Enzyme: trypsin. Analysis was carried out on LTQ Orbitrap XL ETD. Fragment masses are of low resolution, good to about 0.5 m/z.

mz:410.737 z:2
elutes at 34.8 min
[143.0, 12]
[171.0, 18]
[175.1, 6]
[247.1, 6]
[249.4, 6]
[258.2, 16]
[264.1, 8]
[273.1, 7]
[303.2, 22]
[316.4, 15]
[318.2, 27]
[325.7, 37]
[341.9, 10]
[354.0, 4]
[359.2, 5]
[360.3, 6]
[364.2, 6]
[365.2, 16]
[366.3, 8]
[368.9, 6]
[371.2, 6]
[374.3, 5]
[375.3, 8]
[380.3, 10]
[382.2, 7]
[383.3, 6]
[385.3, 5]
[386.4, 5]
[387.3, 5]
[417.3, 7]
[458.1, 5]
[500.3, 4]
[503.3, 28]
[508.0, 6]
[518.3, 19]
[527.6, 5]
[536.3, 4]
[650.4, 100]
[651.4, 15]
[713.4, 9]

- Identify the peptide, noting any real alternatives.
  AVFVTGAR, 99%

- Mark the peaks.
  y1 +R	175.1
y3 +GA	303.2
y5 +VT	503.3
y6 +F	650.4
y6++	325.7
y7++ +V	375.3
b2 +AV	171.0
b3 +F	318.2
b4 +V	417.3
b5 +T	518.3
y4-NH3	387.3
b5-H2O	500.3
a2	143.0
y6 isotope	651.4

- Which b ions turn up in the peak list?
  b2, b3, b4 and b5.